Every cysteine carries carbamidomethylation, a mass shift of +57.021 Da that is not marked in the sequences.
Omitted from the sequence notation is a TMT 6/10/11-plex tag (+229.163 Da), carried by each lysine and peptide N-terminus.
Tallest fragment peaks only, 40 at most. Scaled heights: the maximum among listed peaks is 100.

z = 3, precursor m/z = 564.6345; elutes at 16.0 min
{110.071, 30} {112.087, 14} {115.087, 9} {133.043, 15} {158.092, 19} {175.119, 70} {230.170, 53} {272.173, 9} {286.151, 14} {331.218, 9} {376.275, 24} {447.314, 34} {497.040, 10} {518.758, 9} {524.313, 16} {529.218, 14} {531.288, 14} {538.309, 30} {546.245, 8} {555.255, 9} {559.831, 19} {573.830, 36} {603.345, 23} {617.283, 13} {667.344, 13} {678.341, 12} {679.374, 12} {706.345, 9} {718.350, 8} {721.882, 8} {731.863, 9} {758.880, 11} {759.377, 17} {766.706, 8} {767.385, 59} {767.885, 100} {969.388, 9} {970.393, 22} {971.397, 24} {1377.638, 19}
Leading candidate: ETGNSKAPNCR
Probability correct: 0.99
PTMs: only the fixed ones; Molecular formula: C63[13C]8H120N20[15N]2O23S; Calculated mass: 1690.8826 Da; Explained intensity: 39%; Taxon: Mus musculus
What each peak is: immonium R-NH3 at 112.087 | immonium C(cam) at 133.043 | y1-NH3 at 158.092 | y1 at 175.119 | whole tag at 230.170 | a1 at 331.218 | y4-NH3 at 529.218 | y7++ at 531.288 | b6++ at 538.309 | y4 at 546.245 | b7++ at 573.830 | y5 at 617.283 | y10++ at 667.344 | b9++ at 679.374 | b5 at 718.350

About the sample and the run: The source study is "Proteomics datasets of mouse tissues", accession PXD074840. The sample comes from Mus musculus. Proteolysis: trypsin. Data were collected with HCD fragmentation on Orbitrap Exploris 240.